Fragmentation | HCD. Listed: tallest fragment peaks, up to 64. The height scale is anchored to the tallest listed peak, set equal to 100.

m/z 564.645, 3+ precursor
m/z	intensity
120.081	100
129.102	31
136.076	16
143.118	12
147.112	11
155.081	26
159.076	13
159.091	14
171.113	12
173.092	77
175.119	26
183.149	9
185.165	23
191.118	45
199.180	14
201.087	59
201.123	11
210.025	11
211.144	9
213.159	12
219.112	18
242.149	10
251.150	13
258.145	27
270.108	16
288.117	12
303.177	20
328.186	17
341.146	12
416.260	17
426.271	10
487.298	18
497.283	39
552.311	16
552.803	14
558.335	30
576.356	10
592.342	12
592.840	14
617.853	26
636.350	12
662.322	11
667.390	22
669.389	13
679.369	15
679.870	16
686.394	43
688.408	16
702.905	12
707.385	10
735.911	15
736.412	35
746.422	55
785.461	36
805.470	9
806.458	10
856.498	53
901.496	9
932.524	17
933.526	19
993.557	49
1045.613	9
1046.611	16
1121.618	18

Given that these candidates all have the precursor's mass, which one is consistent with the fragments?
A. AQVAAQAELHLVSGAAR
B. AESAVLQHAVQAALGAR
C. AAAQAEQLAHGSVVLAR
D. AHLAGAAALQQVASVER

(B)
Matching the b and y ions to the spectrum gives 1 for A, 17 for B, 1 for C and 1 for D.

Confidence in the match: very strong
Assignments:
m/z 173.092: a2
m/z 201.087: b2
m/z 746.422: y15^2
m/z 856.498: y9
m/z 993.557: y10
m/z 686.394: y7
m/z 497.283: y10^2
m/z 785.461: y8
m/z 558.335: y6
m/z 258.145: SAV internal
m/z 617.853: y12^2
m/z 175.119: y1
m/z 185.165: VL-28 internal
m/z 667.390: y13^2
m/z 303.177: y3
m/z 1121.618: y11
m/z 487.298: y5
m/z 416.260: y4
m/z 270.108: b3-18
m/z 552.803: y11-17^2
m/z 159.076: SA internal
m/z 143.118: AV-28 internal
m/z 171.113: AV internal
m/z 288.117: b3
m/z 213.159: VL internal
m/z 341.146: b4-18
m/z 702.905: y14^2
m/z 242.149: LQ internal